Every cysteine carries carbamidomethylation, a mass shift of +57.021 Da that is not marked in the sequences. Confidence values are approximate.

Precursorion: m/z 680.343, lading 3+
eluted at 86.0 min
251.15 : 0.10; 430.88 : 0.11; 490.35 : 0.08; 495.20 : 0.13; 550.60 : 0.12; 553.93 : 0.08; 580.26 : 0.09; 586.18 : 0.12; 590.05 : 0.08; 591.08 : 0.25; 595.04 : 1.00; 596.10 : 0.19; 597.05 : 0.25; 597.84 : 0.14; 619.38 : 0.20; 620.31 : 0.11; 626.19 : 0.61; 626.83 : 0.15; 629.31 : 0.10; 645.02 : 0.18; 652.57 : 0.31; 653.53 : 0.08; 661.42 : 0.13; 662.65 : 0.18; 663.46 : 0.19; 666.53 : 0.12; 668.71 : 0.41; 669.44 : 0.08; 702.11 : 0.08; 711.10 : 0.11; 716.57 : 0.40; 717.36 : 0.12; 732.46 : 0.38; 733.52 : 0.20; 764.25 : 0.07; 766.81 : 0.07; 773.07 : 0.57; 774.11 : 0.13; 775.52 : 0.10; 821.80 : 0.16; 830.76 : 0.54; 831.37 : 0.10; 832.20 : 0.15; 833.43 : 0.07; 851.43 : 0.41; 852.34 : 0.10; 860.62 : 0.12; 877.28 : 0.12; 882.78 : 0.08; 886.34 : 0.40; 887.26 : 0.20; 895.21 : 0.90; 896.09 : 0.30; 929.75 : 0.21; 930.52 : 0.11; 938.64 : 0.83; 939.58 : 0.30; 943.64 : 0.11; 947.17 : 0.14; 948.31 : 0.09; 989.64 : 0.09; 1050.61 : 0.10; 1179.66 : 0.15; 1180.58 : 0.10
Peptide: YSEDLKDAQEKLELTEK
Est. probability: 0.99
Modifications: none
Formula: C88H143N21O34
Monoisotopic mass: 2038.0106 Da
Matched intensity: 61%
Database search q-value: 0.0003
From protein: Isoform 2 of Tropomyosin alpha-4 chain (TPM4, P67936-2)
Species: Homo sapiens
Measured neutral mass: 2038.007 Da
Peak identities: 251.15: b2, 490.35: y4, 495.20: b4, 553.93: y14(3+), 580.26: a5, 595.04: y10(2+), 619.38: y5, 620.31: y5 isotope, 626.19: y16(3+), 652.57: y11(2+), 702.11: b12-18(2+), 711.10: b12(2+), 716.57: y12(2+), 732.46: y6, 733.52: y6 isotope, 764.25: y13-18(2+), 773.07: y13(2+), 775.52: b13(2+), 830.76: y14(2+), 832.20: b14(2+), 851.43: b7, 852.34: b7 isotope, 860.62: y7, 882.78: b15(2+), 895.21: y15(2+), 938.64: y16(2+), 947.17: b16(2+), 989.64: y8, 1050.61: b9, 1179.66: b10, 1180.58: b10 isotope

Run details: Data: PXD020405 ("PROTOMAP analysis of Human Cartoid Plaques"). The specimen is from Homo sapiens. Sample details: material: carotid atherosclerotic plaque tissue; clinical group: carotid atherosclerosis; method: SDS-PAGE in-gel tryptic digest, label-free LC-MS/MS; fraction: gel band 14. Digestion enzyme: trypsin. These are CID spectra. The fragment scans are low resolution (about ±0.5 m/z).